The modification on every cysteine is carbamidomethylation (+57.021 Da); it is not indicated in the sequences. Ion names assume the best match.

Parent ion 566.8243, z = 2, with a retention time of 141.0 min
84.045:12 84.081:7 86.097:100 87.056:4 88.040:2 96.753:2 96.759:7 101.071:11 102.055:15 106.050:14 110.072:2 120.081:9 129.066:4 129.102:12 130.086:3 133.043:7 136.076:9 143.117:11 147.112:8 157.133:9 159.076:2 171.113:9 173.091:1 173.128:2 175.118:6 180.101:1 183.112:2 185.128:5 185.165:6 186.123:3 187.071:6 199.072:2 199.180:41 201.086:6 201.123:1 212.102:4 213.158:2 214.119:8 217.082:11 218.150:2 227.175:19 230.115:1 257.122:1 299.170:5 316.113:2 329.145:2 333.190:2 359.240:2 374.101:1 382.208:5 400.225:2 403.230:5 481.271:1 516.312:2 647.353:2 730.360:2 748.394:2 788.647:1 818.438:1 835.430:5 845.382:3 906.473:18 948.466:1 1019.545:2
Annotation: 84.045 = immonium Q-NH3; 84.081 = immonium K-NH3; 86.097 = immonium L/I; 101.071 = immonium Q; 129.102 = y1-H2O; 130.086 = y1-NH3; 143.117 = internal-LG-CO; 147.112 = y1; 157.133 = internal-LA-CO; 159.076 = internal-AS; 171.113 = internal-LG; 185.128 = internal-LA; 199.180 = a2; 201.123 = y2-NH3; 218.150 = y2; 227.175 = b2; 257.122 = internal-GQA; 299.170 = internal-LGQ; 403.230 = y4; 516.312 = y5; 647.353 = y6; 748.394 = y7; 835.430 = y8; 906.473 = y9; 1019.545 = y10
Assignment: ILASTMLGQAK
Assignment confidence: secure
Could also be: none found
Mods: none; Calculated monoisotopic mass: 1131.6322 Da; Precursor error: +1.6 ppm; Share of listed intensity explained: 64%; Bond coverage: 9 of 10; Source protein: Multifunctional fusion protein (TRIADDRAFT_26837, B3S075); Location: 113-123; Observed mass: 1131.634 Da

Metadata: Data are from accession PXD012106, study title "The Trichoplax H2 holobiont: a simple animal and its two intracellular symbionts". Source species: Trichoplax sp. H2. FASP digestion of pooled Trichoplax (10 or 30 animals), 0.8-3 ug peptide, nanoLC 75 cm C18 column with 460 min gradient, Q Exactive Plus. Sample conditions: material: whole animals. Digestion: trypsin. The data were collected using HCD fragmentation.